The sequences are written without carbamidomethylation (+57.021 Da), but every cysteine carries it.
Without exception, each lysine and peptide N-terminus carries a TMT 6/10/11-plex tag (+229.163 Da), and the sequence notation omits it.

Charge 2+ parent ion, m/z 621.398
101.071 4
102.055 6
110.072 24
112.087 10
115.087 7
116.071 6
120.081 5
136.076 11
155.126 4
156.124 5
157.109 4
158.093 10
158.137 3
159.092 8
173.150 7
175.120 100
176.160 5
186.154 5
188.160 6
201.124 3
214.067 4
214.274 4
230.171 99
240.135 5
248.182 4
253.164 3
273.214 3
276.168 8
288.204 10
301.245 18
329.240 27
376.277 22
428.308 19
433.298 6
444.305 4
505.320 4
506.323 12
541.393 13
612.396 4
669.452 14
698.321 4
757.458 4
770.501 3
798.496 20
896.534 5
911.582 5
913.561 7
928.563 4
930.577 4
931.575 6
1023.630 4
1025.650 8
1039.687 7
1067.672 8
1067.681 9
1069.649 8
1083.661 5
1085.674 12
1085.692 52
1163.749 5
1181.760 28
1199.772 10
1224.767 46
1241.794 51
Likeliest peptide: VVLQELRR
P(correct): 99%
Formula: C52[13C]4H101N16[15N]O14; Theoretical neutral mass: 1240.7818 Da; Intensity explained: 53%; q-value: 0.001; Measured neutral mass: 1240.781 Da; Order not shown by the fragments: none
Annotated peaks:
- 175.12: y1
- 230.17: cleaved tag
- 1241.79: prec
- 329.24: b1
- 798.50: b5
- 428.31: b2
- 301.25: a1
- 669.45: b4
- 541.39: b3
- 158.09: y1-NH3
- 112.09: imm R-NH3
- 1067.68: b7
- 913.56: y7
- 1039.69: a7
- 102.06: imm E
- 911.58: b6
- 896.53: y7-NH3
- 157.11: y1-H2O
- 101.07: imm Q
- 444.31: y3
- 612.40: prec-H2O^2
- 770.50: a5

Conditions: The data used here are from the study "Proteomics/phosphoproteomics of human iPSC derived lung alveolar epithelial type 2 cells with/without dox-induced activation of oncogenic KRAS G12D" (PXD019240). The sample was taken from Homo sapiens. Human iPSC-derived alveolar epithelial type 2 cells (iAEC2s) engineered with a doxycycline-inducible oncogenic KRAS G12D cassette were used to model the earliest events of lung adenocarcinoma initiation. Dox-exposed and vehicle-exposed cells were compared by TMT-labelled deep proteomics and phosphoproteomics; all eight samples were pooled in one TMT set, so every run holds both conditions. The sample: strain: iPSC line with NKX2-1 GFP and SFTPC tdTomato reporters; material: iPSC-derived alveolar epithelial type 2 cells; genotype: doxycycline-inducible KRAS G12D in AAVS1; extract: whole proteome; tmt mix: doxycycline vs vehicle. Proteolysis: trypsin. Measurements were performed with Q Exactive HF-X as the instrument. Peaks come from MaxQuant's processed lists, in which most multiply charged fragments are given as 1+.